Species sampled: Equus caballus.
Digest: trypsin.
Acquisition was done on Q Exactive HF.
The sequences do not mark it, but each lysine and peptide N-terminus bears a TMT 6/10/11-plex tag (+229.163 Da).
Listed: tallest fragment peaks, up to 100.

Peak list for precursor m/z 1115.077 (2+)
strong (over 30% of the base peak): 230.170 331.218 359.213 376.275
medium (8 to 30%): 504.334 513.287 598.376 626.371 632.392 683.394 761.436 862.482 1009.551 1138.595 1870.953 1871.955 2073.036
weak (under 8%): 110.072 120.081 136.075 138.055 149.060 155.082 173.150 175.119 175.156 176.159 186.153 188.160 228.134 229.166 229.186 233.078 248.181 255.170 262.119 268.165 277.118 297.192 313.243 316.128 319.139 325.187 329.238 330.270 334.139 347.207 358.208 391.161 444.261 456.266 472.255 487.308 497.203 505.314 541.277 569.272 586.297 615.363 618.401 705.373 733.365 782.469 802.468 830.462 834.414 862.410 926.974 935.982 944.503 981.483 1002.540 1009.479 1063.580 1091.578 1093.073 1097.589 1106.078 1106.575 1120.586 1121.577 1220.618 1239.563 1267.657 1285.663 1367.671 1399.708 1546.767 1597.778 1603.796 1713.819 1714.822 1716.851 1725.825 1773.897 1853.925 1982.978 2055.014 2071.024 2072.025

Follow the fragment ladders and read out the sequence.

With a charge of 2+, the precursor at m/z 1115.077 amounts to 2228.139 Da as a neutral molecule.

y series, reading in from the C-terminus, initial value water plus a proton (19.018):
y1 376.275: +357.257 = K(+229.16)
y2 504.334: +128.059 = Q
y3 632.392: +128.058 = Q
y4 761.436: +129.044 = E
y5 862.482: +101.046 = T
y6 1009.551: +147.069 = F
y7 1138.595: +129.044 = E
y8 1285.663: +147.068 = F
y9 1399.708: +114.045 = N
y10 1546.767: +147.059 = F
y11 1603.796: +57.029 = G
y13 1773.897: +170.101 = maybe A + V, or G + L/I; order not shown
y14 1870.953: +97.056 = P
From the last y ion to the whole peptide (MH+): 358.19 = E with the terminal +229.16

b ions, from the N-terminus, starting at a proton (1.007):
b1 359.213: +358.206 = E with the terminal +229.16
b2 456.266: +97.053 = P
b3 513.287: +57.021 = G
b4 626.371: +113.084 = L/I
b5 683.394: +57.023 = G
b6 830.462: +147.068 = F
b7 944.503: +114.041 = N
b8 1091.578: +147.075 = F
b9 1220.618: +129.040 = E
b10 1367.671: +147.053 = F
b12 1597.778: +230.107 = maybe E + T, or M + V; order not shown
b13 1725.825: +128.047 = Q
Last b ion to whole peptide (MH+, less water): 485.31 = maybe K(+229.16) + Q; order not shown

The matched sequence, EPGLGFNFEFTEQQK, has a theoretical mass of 2228.152 Da. Note that the steps do not separate L from I.

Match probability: 99%
Annotation: Imm-F 120.08, int. PG 155.08, int. GLG 228.13, whole tag 230.17, int. FN 262.12, int. PGL 268.17, int. FE 277.12, int. GFN 319.14, int. PGLG 325.19, a1 331.22, b1 359.21, y1 376.28, int. NFE 391.16, b2 456.27, int. PGLGF 472.26, y2-NH3 487.31, y2 504.33, b3 513.29, int. PGLGFN 586.30, a4 598.38, y3-NH3 615.36, b4 626.37, y3 632.39, b5 683.39, y4 761.44, a6 802.47, b6 830.46, y5 862.48, y14-H2O++ 926.97, y14++ 935.98, b7 944.50, y6 1009.55, a8 1063.58, b8 1091.58, parent-H2O++ 1106.08, parent-NH3++ 1106.58, y7-H2O 1120.59, y7-NH3 1121.58, y7 1138.60, b9 1220.62, y8-H2O 1267.66, y8 1285.66, b10 1367.67, y9 1399.71, y10 1546.77, b12 1597.78, y11 1603.80, b13 1725.83, y13 1773.90, y14 1870.95, y14 M+1 1871.96